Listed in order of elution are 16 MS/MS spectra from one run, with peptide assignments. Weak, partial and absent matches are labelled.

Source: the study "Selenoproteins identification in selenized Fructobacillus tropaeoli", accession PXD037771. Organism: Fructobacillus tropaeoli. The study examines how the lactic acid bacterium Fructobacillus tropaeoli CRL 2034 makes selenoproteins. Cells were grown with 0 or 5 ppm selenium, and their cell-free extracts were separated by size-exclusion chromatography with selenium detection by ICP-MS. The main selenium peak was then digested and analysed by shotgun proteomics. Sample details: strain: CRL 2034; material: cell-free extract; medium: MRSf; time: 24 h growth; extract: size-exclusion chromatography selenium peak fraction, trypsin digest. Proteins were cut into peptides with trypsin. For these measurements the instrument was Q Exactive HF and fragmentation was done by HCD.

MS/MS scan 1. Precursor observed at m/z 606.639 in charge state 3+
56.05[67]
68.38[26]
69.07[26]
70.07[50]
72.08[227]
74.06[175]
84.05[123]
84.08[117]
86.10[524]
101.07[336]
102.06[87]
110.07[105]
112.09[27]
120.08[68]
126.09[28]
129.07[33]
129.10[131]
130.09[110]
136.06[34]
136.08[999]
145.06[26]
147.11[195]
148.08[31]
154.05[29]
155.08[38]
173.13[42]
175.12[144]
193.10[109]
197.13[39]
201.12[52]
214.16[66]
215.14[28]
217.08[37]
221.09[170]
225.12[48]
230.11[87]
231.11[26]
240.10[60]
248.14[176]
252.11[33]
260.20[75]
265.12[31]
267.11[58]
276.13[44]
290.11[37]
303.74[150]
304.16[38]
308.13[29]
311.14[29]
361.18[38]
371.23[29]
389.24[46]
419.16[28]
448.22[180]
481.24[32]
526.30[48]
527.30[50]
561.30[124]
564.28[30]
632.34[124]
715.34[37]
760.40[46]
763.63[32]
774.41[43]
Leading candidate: QLEQTGTATQQAISADR (good)
PTMs: none
Calculated mass: 1816.8915 Da
Fragment assignments: 175.12 y(1); 361.18 y(3); 448.22 y(4); 561.30 y(5); 632.34 y(6); 760.40 y(7); 715.34 y(14)-H2O²⁺; 225.12 b(2)-NH3; 481.24 b(4)-H2O; 101.07 a(1); 214.16 a(2); 230.11 internal GTA; 74.06 immonium T; 84.05 immonium E-H2O; 86.10 immonium L/I; 102.06 immonium E; 112.09 immonium R-NH3

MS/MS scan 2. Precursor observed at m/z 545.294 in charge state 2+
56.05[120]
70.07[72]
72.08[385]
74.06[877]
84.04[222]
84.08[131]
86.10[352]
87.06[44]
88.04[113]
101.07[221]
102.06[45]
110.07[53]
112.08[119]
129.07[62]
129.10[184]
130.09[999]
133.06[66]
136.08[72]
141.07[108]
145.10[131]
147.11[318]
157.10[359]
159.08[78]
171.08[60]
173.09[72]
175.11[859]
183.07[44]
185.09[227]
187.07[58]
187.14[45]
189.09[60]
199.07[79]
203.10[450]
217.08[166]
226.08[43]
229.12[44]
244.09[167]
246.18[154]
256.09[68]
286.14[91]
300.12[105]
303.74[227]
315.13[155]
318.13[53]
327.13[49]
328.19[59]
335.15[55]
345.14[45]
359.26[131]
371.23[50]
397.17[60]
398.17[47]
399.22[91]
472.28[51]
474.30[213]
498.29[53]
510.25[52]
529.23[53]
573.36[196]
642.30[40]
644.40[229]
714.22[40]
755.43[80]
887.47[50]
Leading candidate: TTDQAVDLVK (firm)
PTMs: none
Calculated mass: 1088.5714 Da
Fragment assignments: 147.11 y(1); 246.18 y(2); 359.26 y(3); 474.30 y(4); 573.36 y(5); 644.40 y(6); 887.47 y(8); 203.10 b(2); 318.13 b(3); 129.10 y(1)-H2O; 130.09 y(1)-NH3; 755.43 y(7)-NH3; 185.09 b(2)-H2O; 300.12 b(3)-H2O; 74.06 a(1); 175.11 a(2); 189.09 internal TD-CO; 199.07 internal TD-H2O; 217.08 internal TD; 229.12 internal DL; 244.09 internal DQ; 286.14 internal AVD; 315.13 internal DQA; 328.19 internal VDL; 399.22 internal AVDL; 72.08 immonium V; 84.04 immonium Q-NH3; 84.08 immonium K-NH3; 86.10 immonium L/I; 88.04 immonium D; 101.07 immonium Q

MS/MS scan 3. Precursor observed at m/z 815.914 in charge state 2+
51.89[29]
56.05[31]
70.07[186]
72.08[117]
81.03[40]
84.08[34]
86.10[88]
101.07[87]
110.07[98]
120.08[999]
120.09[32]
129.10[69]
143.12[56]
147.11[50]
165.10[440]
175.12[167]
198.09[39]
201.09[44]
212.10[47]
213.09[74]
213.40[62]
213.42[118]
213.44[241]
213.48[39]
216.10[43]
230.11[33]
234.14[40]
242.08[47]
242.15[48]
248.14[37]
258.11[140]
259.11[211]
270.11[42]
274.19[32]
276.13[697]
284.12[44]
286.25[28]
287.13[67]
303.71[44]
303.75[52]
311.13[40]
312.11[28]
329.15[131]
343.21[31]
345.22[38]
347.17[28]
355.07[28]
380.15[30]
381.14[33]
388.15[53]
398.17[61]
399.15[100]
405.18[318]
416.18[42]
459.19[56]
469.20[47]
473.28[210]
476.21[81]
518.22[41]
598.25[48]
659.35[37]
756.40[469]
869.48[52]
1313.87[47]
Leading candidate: FQEASQALPADQAVR (firm)
PTMs: none
Calculated mass: 1629.8111 Da
Fragment assignments: 175.12 y(1); 274.19 y(2); 345.22 y(3); 473.28 y(4); 659.35 y(6); 756.40 y(7); 869.48 y(8); 276.13 b(2); 405.18 b(3); 476.21 b(4); 259.11 b(2)-NH3; 388.15 b(3)-NH3; 459.19 b(4)-NH3; 248.14 a(2); 198.09 internal SQ-H2O; 201.09 internal EA; 216.10 internal SQ; 230.11 internal QE-CO; 258.11 internal QE; 284.12 internal PAD; 287.13 internal ASQ; 329.15 internal QEA; 416.18 internal QEAS; 70.07 immonium P; 72.08 immonium V; 86.10 immonium L/I; 101.07 immonium Q; 120.08 immonium F

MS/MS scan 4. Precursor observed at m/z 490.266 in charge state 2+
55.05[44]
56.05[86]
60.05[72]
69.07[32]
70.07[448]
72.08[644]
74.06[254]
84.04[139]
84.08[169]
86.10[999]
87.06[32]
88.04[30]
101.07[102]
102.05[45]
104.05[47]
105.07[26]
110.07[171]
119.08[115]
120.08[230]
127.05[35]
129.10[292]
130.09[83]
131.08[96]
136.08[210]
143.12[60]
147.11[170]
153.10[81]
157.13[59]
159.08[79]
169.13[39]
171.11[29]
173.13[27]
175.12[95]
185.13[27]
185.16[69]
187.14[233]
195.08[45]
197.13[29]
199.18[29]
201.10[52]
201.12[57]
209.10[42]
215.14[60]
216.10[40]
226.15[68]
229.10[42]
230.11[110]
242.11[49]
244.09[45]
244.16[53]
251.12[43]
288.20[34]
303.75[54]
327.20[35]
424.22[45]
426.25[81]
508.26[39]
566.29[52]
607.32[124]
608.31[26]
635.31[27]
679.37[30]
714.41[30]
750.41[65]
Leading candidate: SAVAFDTIR (fair) or SAAVFDTIR (speculative)
These differ by one swap of neighbours.
Fragment assignments, assuming the first: 175.12 y(1); 288.20 y(2); 159.08 b(2); 60.05 a(1); 131.08 a(2); 72.08 immonium V; 74.06 immonium T; 86.10 immonium L/I; 88.04 immonium D; 120.08 immonium F

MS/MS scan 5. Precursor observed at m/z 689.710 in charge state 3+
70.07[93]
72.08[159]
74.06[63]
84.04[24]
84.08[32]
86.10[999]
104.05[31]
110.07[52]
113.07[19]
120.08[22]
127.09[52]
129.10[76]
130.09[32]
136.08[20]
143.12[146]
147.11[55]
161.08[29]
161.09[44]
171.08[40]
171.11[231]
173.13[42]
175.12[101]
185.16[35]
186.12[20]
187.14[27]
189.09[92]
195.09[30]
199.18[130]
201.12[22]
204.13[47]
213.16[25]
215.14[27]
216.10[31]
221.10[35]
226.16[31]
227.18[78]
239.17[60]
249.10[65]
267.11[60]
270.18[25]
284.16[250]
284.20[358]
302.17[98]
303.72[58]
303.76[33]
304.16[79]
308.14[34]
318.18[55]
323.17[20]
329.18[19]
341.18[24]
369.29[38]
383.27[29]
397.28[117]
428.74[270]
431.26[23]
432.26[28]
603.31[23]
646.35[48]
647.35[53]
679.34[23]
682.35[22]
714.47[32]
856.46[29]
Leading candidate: AVIIVGGATGSIGDPRPTTER (good)
PTMs: none
Calculated mass: 2066.1120 Da
Fragment assignments: 175.12 y(1); 304.16 y(2); 603.31 y(5); 856.46 y(7); 428.74 y(7)²⁺; 171.11 b(2); 284.20 b(3); 397.28 b(4); 143.12 a(2); 369.29 a(4); 173.13 internal SI-CO; 185.16 internal VI-CO; 199.18 internal II-CO; 201.12 internal SI; 213.16 internal VI; 227.18 internal II; 270.18 internal IVG; 383.27 internal IIVG; 682.35 internal PRPTTE; 70.07 immonium P; 72.08 immonium V; 74.06 immonium T; 84.04 immonium E-H2O; 86.10 immonium L/I

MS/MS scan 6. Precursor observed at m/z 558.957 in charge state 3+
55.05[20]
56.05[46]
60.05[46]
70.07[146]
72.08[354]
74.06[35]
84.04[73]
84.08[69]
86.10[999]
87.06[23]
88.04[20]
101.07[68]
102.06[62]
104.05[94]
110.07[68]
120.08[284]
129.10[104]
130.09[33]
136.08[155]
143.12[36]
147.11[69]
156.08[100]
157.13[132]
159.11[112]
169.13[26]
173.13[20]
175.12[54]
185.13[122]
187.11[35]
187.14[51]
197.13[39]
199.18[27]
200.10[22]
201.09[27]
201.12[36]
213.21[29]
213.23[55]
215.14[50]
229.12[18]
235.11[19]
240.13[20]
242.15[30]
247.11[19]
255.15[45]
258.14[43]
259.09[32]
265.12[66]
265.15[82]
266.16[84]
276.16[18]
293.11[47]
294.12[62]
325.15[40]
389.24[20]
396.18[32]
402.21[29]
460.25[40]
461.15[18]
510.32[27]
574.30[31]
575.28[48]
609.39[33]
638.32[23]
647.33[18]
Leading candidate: ILHSIDQMVEYAQK (tentative)
Fragment assignments: 147.11 y(1); 74.06 y(1)²⁺; 638.32 y(5); 129.10 y(1)-H2O; 130.09 y(1)-NH3; 258.14 y(2)-NH3; 575.28 b(10)-NH3²⁺; 199.18 a(2); 173.13 internal SI-CO; 200.10 internal AQ; 201.12 internal SI; 229.12 internal ID; 235.11 internal YA; 265.12 internal EY-CO; 293.11 internal EY; 60.05 immonium S; 72.08 immonium V; 84.04 immonium E-H2O; 84.08 immonium K-NH3; 86.10 immonium L/I; 88.04 immonium D; 101.07 immonium Q; 102.06 immonium E; 104.05 immonium M; 110.07 immonium H; 136.08 immonium Y

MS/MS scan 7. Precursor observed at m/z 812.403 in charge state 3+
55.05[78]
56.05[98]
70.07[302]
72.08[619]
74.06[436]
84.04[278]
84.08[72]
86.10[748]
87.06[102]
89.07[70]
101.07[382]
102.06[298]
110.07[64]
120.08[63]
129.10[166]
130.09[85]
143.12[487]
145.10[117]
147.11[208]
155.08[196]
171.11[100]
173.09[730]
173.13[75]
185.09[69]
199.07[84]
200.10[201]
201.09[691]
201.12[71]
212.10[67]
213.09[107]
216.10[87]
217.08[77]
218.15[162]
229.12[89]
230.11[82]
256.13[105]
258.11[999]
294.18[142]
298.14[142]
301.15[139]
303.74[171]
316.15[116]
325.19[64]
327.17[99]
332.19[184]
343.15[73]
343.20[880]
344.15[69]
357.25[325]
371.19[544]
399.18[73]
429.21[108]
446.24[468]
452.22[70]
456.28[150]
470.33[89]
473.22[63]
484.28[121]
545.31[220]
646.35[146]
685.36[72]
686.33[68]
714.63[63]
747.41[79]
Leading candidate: AEGIIDSITATAQTNSDTTVNNAK (firm)
PTMs: none
Calculated mass: 2434.1823 Da
Fragment assignments: 147.11 y(1); 74.06 y(1)²⁺; 218.15 y(2); 332.19 y(3); 446.24 y(4); 545.31 y(5); 646.35 y(6); 747.41 y(7); 201.09 b(2); 258.11 b(3); 371.19 b(4); 484.28 b(5); 686.33 b(7); 129.10 y(1)-H2O; 130.09 y(1)-NH3; 201.12 y(2)-NH3; 429.21 y(4)-NH3; 173.09 a(2); 230.11 a(3); 343.20 a(4); 456.28 a(5); 143.12 internal GI-CO; 171.11 internal GI; 199.07 internal DT-H2O; 200.10 internal AQ; 216.10 internal TN; 217.08 internal DT; 229.12 internal ID; 298.14 internal IDS-H2O; 301.15 internal TAQ; 316.15 internal IDS; 72.08 immonium V; 84.04 immonium E-H2O; 84.08 immonium K-NH3; 86.10 immonium L/I; 87.06 immonium N; 101.07 immonium Q; 102.06 immonium E

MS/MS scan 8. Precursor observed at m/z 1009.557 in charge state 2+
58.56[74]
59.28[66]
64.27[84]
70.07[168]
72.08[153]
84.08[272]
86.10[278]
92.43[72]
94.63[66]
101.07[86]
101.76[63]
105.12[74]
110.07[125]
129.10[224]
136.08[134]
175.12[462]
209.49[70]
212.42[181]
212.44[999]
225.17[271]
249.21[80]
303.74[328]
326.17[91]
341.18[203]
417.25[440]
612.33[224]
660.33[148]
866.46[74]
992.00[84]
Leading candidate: KPDLSAHLVGLQVAGDLER (good)
PTMs: none
Calculated mass: 2017.0956 Da
Fragment assignments: 175.12 y(1); 417.25 y(3); 660.33 y(6); 341.18 b(3); 612.33 b(6); 70.07 immonium P; 72.08 immonium V; 84.08 immonium K-NH3; 86.10 immonium L/I; 101.07 immonium Q; 110.07 immonium H

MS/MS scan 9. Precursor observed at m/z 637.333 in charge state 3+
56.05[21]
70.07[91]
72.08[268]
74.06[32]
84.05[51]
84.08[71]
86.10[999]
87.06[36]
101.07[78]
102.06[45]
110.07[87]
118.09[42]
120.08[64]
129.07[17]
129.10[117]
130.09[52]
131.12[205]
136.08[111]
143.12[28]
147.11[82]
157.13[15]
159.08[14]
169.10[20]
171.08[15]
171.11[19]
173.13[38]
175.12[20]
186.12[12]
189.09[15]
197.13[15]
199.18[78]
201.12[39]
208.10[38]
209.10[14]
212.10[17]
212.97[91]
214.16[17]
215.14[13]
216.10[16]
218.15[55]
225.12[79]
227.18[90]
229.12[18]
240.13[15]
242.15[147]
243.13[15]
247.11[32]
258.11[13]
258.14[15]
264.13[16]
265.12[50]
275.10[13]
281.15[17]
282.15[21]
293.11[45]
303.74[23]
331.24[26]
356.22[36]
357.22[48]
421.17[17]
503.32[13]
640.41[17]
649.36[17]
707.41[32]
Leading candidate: LQYEQSFAHVGFATLAK (good)
PTMs: none
Calculated mass: 1908.9734 Da
Fragment assignments: 147.11 y(1); 74.06 y(1)²⁺; 218.15 y(2); 331.24 y(3); 503.32 y(5); 707.41 y(7); 242.15 b(2); 129.10 y(1)-H2O; 130.09 y(1)-NH3; 201.12 y(2)-NH3; 225.12 b(2)-NH3; 214.16 a(2); 197.13 internal TL-H2O; 209.10 internal AH; 215.14 internal TL; 216.10 internal QS; 258.11 internal EQ; 265.12 internal YE-CO; 275.10 internal YE-H2O; 293.11 internal YE; 421.17 internal QYE; 72.08 immonium V; 84.05 immonium E-H2O; 84.08 immonium K-NH3; 86.10 immonium L/I; 101.07 immonium Q; 102.06 immonium E; 110.07 immonium H; 120.08 immonium F; 136.08 immonium Y

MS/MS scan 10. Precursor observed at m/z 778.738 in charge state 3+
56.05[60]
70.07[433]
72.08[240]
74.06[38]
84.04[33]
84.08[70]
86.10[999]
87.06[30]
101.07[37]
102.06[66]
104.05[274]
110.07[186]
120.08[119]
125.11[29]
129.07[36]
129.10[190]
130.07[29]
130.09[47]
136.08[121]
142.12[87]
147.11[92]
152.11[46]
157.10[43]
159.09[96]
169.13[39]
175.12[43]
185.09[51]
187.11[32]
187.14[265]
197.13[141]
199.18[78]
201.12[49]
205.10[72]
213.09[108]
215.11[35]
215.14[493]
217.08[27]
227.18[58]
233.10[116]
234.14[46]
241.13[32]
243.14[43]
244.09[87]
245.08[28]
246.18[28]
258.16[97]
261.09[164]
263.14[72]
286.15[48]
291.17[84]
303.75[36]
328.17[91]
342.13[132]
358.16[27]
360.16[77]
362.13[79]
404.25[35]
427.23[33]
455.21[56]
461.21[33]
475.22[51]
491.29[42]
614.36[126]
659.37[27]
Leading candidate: LTMEVWTNGSIKPSDALSLGSK (good)
PTMs: none
Calculated mass: 2333.1937 Da
Fragment assignments: 147.11 y(1); 74.06 y(1)²⁺; 234.14 y(2); 291.17 y(3); 404.25 y(4); 215.14 b(2); 475.22 b(4); 129.10 y(1)-H2O; 130.09 y(1)-NH3; 197.13 b(2)-H2O; 328.17 b(3)-H2O; 187.14 a(2); 157.10 internal PS-CO; 185.09 internal PS; 201.12 internal SI; 205.10 internal TM-CO; 233.10 internal TM; 258.16 internal VW-CO; 261.09 internal ME; 286.15 internal VW; 360.16 internal MEV; 461.21 internal TMEV; 70.07 immonium P; 72.08 immonium V; 84.04 immonium E-H2O; 84.08 immonium K-NH3; 86.10 immonium L/I; 87.06 immonium N; 102.06 immonium E; 104.05 immonium M; 159.09 immonium W

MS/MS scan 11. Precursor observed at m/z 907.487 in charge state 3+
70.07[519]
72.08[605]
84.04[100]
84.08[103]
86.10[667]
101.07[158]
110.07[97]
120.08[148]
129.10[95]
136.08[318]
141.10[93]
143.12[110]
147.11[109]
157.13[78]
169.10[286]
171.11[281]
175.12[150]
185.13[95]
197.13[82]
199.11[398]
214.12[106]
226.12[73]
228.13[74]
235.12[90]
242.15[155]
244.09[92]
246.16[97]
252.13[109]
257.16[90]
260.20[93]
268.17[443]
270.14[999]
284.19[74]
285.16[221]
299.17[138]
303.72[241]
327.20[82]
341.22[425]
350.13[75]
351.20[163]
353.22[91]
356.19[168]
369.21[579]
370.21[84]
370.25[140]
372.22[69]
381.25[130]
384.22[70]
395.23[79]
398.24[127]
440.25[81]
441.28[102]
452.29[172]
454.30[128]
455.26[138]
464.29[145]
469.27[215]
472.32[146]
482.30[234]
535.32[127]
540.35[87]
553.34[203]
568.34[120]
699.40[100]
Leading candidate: TPAVLAYAGSADQVVPHQQSIDLIAR (good)
PTMs: none
Calculated mass: 2719.4293 Da
Fragment assignments: 175.12 y(1); 246.16 y(2); 472.32 y(4); 199.11 b(2); 270.14 b(3); 369.21 b(4); 482.30 b(5); 553.34 b(6); 252.13 b(3)-H2O; 351.20 b(4)-H2O; 464.29 b(5)-H2O; 535.32 b(6)-H2O; 171.11 a(2); 242.15 a(3); 341.22 a(4); 454.30 a(5); 141.10 internal PA-CO; 157.13 internal LA-CO; 169.10 internal PA; 185.13 internal LA; 197.13 internal VP; 228.13 internal QV; 235.12 internal PH; 244.09 internal DQ; 268.17 internal PAV; 327.20 internal QVV; 381.25 internal PAVL; 452.29 internal PAVLA; 70.07 immonium P; 72.08 immonium V; 84.04 immonium Q-NH3; 86.10 immonium L/I; 101.07 immonium Q; 110.07 immonium H; 136.08 immonium Y

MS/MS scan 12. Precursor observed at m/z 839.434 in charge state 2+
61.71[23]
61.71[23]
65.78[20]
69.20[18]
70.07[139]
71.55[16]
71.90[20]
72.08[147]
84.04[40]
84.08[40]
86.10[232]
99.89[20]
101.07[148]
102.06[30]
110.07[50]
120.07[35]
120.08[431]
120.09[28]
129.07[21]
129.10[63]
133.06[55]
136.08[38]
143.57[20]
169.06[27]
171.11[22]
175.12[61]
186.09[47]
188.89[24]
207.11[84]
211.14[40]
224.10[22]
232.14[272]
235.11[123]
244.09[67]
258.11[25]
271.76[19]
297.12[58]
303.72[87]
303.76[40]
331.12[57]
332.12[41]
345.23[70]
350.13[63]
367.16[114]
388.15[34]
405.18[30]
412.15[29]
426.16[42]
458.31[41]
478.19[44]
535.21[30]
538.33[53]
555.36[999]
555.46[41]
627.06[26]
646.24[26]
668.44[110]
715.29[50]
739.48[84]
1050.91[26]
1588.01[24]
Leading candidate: FSDQGQEFAIPLLGR (firm)
PTMs: none
Calculated mass: 1676.8522 Da
Fragment assignments: 175.12 y(1); 232.14 y(2); 345.23 y(3); 458.31 y(4); 555.36 y(5); 668.44 y(6); 739.48 y(7); 235.11 b(2); 350.13 b(3); 478.19 b(4); 535.21 b(5); 538.33 y(5)-NH3; 332.12 b(3)-H2O; 646.24 b(6)-NH3; 207.11 a(2); 171.11 internal LG; 186.09 internal QG; 211.14 internal IP; 244.09 internal DQ; 258.11 internal QE; 331.12 internal SDQ; 405.18 internal QEF; 70.07 immonium P; 84.04 immonium E-H2O; 86.10 immonium L/I; 101.07 immonium Q; 102.06 immonium E; 120.08 immonium F

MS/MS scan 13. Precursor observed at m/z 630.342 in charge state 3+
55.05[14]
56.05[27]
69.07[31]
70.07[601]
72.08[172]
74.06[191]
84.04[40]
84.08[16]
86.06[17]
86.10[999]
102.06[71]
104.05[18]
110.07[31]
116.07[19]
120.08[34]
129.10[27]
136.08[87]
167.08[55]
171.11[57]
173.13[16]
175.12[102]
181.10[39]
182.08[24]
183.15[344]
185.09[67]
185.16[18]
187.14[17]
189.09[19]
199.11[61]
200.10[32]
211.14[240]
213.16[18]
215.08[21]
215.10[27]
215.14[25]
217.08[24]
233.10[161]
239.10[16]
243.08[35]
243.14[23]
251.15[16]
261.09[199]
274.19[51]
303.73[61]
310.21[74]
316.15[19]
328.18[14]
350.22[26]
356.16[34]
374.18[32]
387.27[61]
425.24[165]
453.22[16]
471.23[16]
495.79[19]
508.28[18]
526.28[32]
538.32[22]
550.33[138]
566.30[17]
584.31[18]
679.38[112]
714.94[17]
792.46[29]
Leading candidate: EMLPIVDTPTIEYIVR (firm)
PTMs: none
Calculated mass: 1888.0016 Da
Fragment assignments: 175.12 y(1); 274.19 y(2); 387.27 y(3); 550.33 y(4); 679.38 y(5); 792.46 y(6); 495.79 y(8)²⁺; 261.09 b(2); 374.18 b(3); 471.23 b(4); 584.31 b(5); 243.08 b(2)-H2O; 356.16 b(3)-H2O; 453.22 b(4)-H2O; 566.30 b(5)-H2O; 102.06 a(1); 233.10 a(2); 171.11 internal TP-CO; 181.10 internal TP-H2O; 183.15 internal LP-CO; 185.16 internal IV-CO; 187.14 internal TI-CO; 189.09 internal DT-CO; 199.11 internal TP; 211.14 internal LP; 213.16 internal IV; 215.10 internal VD; 215.14 internal TI; 217.08 internal DT; 243.14 internal IE; 310.21 internal PIV; 316.15 internal VDT; 425.24 internal PIVD; 526.28 internal PIVDT; 70.07 immonium P; 72.08 immonium V; 74.06 immonium T; 84.04 immonium E-H2O; 86.10 immonium L/I; 104.05 immonium M; 136.08 immonium Y

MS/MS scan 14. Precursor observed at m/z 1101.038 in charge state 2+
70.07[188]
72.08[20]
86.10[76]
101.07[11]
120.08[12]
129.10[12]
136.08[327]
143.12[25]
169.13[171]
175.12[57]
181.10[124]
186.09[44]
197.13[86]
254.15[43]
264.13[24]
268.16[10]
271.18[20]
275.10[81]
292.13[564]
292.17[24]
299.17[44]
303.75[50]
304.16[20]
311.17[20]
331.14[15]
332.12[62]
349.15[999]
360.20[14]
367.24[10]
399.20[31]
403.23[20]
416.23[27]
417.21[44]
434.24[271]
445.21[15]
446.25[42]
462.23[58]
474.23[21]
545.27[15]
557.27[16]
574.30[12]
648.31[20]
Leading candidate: YQGIPVGGYTQIFENMVER (good)
PTMs: none
Calculated mass: 2200.0623 Da
Fragment assignments: 175.12 y(1); 304.16 y(2); 403.23 y(3); 648.31 y(5); 292.13 b(2); 349.15 b(3); 462.23 b(4); 275.10 b(2)-NH3; 331.14 b(3)-H2O; 332.12 b(3)-NH3; 445.21 b(4)-NH3; 264.13 a(2); 434.24 a(4); 169.13 internal PV-CO; 186.09 internal QG; 197.13 internal PV; 254.15 internal PVG; 268.16 internal GIP; 299.17 internal QGI; 311.17 internal PVGG; 367.24 internal GIPV; 474.23 internal PVGGY; 70.07 immonium P; 72.08 immonium V; 86.10 immonium L/I; 101.07 immonium Q; 120.08 immonium F; 136.08 immonium Y

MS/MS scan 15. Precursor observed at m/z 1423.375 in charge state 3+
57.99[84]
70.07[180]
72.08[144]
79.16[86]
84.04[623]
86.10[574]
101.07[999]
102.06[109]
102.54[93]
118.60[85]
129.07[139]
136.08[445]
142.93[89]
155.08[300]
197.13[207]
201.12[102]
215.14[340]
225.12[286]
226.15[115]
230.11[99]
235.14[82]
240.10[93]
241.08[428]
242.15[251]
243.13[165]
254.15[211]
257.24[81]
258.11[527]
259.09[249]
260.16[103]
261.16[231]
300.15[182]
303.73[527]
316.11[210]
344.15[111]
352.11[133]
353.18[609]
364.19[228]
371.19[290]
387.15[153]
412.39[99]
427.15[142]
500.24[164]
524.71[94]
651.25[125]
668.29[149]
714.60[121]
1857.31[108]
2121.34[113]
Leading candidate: ELQEEGLYVDSLDDLYAQADAISLYVPGVPENHHLINK (tentative)
Fragment assignments: 261.16 y(2); 243.13 b(2); 371.19 b(3); 500.24 b(4); 225.12 b(2)-H2O; 353.18 b(3)-H2O; 668.29 b(6)-H2O; 102.06 a(1); 215.14 a(2); 254.15 internal VPG; 258.11 internal ADA; 300.15 internal EGL; 316.11 internal EEG; 344.15 internal LDD; 364.19 internal SLY; 387.15 internal QEE; 70.07 immonium P; 72.08 immonium V; 84.04 immonium E-H2O; 86.10 immonium L/I; 101.07 immonium Q; 136.08 immonium Y

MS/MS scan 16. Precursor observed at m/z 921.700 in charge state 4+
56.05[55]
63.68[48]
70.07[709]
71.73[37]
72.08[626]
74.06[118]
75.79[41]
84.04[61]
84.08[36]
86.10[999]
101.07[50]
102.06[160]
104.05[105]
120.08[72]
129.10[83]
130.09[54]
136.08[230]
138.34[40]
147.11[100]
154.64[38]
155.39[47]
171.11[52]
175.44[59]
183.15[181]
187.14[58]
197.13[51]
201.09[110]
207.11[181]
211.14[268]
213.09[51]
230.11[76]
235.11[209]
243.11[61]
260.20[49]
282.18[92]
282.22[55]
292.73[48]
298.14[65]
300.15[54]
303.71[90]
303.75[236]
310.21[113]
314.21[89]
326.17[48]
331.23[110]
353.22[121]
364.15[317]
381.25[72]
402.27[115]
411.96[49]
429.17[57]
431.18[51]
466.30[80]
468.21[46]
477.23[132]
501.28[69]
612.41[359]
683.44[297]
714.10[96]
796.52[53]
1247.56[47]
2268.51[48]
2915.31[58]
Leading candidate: SFEIMNQADEAPLVAEYMDSIDSTETLAPIAALK (good)
PTMs: none
Calculated mass: 3682.7634 Da
Fragment assignments: 147.11 y(1); 74.06 y(1)²⁺; 260.20 y(2); 331.23 y(3); 402.27 y(4); 612.41 y(6); 683.44 y(7); 796.52 y(8); 235.11 b(2); 364.15 b(3); 477.23 b(4); 129.10 y(1)-H2O; 130.09 y(1)-NH3; 314.21 y(3)-NH3; 207.11 a(2); 171.11 internal VA; 183.15 internal PL-CO; 201.09 internal EA; 211.14 internal PL; 243.11 internal NQ; 282.18 internal APL; 298.14 internal EAP; 300.15 internal VAE; 310.21 internal PLV; 353.22 internal APIA; 381.25 internal APLV; 429.17 internal NQAD; 466.30 internal PIAAL; 70.07 immonium P; 72.08 immonium V; 84.04 immonium E-H2O; 84.08 immonium K-NH3; 86.10 immonium L/I; 101.07 immonium Q; 102.06 immonium E; 104.05 immonium M; 120.08 immonium F; 136.08 immonium Y